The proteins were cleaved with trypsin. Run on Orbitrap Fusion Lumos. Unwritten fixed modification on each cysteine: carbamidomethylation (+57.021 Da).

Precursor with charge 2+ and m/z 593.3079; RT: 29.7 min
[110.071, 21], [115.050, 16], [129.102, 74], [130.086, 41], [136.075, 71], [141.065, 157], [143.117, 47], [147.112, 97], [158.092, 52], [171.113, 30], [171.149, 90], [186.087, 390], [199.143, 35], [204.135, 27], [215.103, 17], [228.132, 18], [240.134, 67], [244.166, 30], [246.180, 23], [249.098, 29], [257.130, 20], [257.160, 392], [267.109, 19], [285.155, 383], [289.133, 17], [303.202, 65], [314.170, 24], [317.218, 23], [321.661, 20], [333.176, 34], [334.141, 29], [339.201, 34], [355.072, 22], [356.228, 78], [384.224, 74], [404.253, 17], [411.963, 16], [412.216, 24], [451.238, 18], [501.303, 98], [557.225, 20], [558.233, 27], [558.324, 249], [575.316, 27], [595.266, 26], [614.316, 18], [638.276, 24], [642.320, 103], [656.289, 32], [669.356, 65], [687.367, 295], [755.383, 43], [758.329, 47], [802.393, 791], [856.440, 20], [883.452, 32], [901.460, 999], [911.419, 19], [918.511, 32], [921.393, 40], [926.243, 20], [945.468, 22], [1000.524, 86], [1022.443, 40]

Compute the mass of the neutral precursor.
That works out to 1184.601 Da: (m/z − 1.00728) × 2.

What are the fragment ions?
b(2) (115.05), y(1)-18 (129.10), y(1)-17 (130.09), int. AV-28 (143.12), y(1) (147.11), a(3) (158.09), int. AV (171.11), int. VV-28 (171.15), b(3) (186.09), int. VV (199.14), int. VD (215.10), int. GAV (228.13), y(2) (246.18), a(4) (257.16), b(4) (285.16), y(3) (303.20), int. VVD (314.17), a(5) (356.23), b(5) (384.22), y(4) (404.25), y(9)^2 (451.24), y(5) (501.30), y(6) (558.32), y(7)-18 (669.36), y(7) (687.37), y(8) (802.39), y(9)-18 (883.45), y(9) (901.46), y(10) (1000.52)

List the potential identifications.
  GGAVVDEGPTGVK: 99%

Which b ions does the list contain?
b2, b3, b4 and b5.

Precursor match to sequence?
Compared with the calculated m/z (593.3091), the error amounts to -2.1 ppm.

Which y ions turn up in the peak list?
y1, y2, y3, y4, y5, y6, y7, y8, y9 and y10.

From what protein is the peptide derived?
Monocarboxylate transporter 4 (SLC16A3, O15427), residues 2 to 14.